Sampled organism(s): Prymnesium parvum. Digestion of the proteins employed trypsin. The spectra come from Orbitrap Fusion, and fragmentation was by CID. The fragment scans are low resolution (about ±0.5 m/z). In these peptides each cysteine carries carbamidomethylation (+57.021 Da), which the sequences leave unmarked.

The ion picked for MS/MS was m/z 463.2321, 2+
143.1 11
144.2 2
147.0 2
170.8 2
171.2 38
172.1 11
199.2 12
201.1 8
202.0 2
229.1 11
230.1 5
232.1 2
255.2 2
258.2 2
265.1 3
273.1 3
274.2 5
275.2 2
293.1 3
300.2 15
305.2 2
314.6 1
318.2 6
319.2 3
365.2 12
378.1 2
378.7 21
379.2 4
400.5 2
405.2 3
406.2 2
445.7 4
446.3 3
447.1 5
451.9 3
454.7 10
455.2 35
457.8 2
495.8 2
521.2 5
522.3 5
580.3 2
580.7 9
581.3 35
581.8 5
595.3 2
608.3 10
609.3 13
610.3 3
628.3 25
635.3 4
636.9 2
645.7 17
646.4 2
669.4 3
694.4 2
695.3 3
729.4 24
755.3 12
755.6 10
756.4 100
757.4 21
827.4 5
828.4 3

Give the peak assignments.
305.2: y3, 521.2: y5, 608.3: y6, 755.3: y7, 171.2: b2, 318.2: b3, 405.2: b4, 300.2: b3-H2O, 143.1: a2, 455.2: p-NH3 2+

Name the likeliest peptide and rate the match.
VAFSTDGTK (0.99)

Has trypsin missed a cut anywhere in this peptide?
No.

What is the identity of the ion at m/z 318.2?
m/z: 318.2 | Ion: b3 | Description: the first 3 residues (VAF), charge 1+

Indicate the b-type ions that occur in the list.
b2, b3 and b4.